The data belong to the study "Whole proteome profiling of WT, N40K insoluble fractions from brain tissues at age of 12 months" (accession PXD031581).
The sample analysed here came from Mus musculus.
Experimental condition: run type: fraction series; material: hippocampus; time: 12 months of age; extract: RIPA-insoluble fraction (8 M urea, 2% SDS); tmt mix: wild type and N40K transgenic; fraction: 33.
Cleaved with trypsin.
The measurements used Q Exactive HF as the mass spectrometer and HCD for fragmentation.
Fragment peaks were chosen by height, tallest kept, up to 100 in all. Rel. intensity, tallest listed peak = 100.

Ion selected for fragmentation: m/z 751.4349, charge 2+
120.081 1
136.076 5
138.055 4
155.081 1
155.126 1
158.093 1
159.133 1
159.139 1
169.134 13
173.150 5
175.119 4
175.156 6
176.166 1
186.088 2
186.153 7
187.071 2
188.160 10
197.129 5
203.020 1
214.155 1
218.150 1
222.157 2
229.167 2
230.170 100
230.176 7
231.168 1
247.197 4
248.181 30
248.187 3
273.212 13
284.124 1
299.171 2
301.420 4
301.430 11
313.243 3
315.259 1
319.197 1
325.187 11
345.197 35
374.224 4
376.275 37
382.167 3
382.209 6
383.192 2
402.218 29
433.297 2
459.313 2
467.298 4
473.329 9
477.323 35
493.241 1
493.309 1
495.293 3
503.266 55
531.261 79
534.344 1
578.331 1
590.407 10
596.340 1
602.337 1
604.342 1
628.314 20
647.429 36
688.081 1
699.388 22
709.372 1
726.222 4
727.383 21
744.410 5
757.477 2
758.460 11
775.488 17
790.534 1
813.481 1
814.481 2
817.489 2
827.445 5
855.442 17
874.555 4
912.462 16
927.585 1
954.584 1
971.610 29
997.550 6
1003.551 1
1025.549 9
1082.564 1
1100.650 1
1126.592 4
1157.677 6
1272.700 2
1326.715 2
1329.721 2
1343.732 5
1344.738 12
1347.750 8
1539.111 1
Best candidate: (+229.16)-DGEPVQGLTK(+229.16) 99%
Monoisotopic mass: 1500.8554 Da; Share of listed intensity explained: 76%; Source protein: Alpha-mannosidase 2C1 (Man2c1, Q91W89); Residues: 111-120; Residues the ladder does not order: none
Interpreted peaks: 158.09: int(QG-CO); 169.13: int(PV-CO); 186.09: int(QG); 187.07: int(GE); 197.13: int(PV); 230.17: intact tag; 284.12: int(GEP); 299.17: int(QGL); 325.19: int(PVQ); 345.20: b1; 374.22: a2; 376.28: y1; 382.21: int(PVQG); 383.19: int(GEPV); 402.22: b2; 459.31: y2-H2O; 477.32: y2; 495.29: int(PVQGL); 503.27: a3; 531.26: b3; 590.41: y3; 596.34: int(PVQGLT); 628.31: b4; 647.43: y4; 699.39: a5; 709.37: b5-H2O; 727.38: b5; 757.48: y5-H2O; 758.46: y5-NH3; 775.49: y5; 827.45: a6; 855.44: b6; 874.56: y6; 912.46: b7; 954.58: y7-NH3; 971.61: y7; 997.55: a8; 1025.55: b8; 1100.65: y8; 1126.59: b9; 1157.68: y9